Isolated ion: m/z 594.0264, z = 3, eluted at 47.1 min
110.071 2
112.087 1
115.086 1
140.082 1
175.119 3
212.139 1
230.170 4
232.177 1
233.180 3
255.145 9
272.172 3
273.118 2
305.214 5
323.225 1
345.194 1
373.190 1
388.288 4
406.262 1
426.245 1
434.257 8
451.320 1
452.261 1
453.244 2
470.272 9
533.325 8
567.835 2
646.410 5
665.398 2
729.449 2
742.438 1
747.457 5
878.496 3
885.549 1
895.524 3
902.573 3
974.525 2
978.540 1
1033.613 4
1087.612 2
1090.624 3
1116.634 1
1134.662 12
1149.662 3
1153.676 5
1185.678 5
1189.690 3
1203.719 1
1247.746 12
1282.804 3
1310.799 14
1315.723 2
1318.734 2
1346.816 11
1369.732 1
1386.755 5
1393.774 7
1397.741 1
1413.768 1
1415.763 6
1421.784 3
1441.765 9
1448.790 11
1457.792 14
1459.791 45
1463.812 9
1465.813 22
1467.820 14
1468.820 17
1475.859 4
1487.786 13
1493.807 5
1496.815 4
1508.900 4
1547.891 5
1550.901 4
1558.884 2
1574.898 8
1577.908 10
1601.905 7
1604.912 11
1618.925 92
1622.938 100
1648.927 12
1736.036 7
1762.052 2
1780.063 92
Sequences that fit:
#1 [TMTpro]-EVITMK[TMTpro]PTPR: very high, 99%
PTMs: a TMTpro tag on the N-terminus and a TMTpro tag on K6
Theoretical neutral mass: 1779.0574 Da
Share of listed intensity explained: 31%
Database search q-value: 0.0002
Marked peaks: precursor at 1780.063 | b6 at 1310.799 | y7 at 1134.662 | y8 at 1247.746 | y9 at 1346.816 | y4 at 470.272 | y2-NH3 at 255.145 | b1 at 434.257 | b2 at 533.325 | b4 at 747.457 | b3 at 646.410 | whole tag at 305.214 | y6 at 1033.613 | b8 at 1508.900 | y2 at 272.172 | y5 at 902.573 | a6 at 1282.804 | y1 at 175.119 | b5 at 878.496 | y9-NH3++ at 665.398 | b4-H2O at 729.449 | y4-NH3 at 453.244 | y7++ at 567.835 | R-NH3 immonium at 112.087 | y4-H2O at 452.261 | a1 at 406.262 | y5-NH3 at 885.549

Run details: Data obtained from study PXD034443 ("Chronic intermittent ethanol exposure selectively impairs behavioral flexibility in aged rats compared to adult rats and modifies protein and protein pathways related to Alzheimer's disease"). The sample was sourced from Rattus norvegicus. Proteins were digested with trypsin. The instrument used was Q Exactive HF.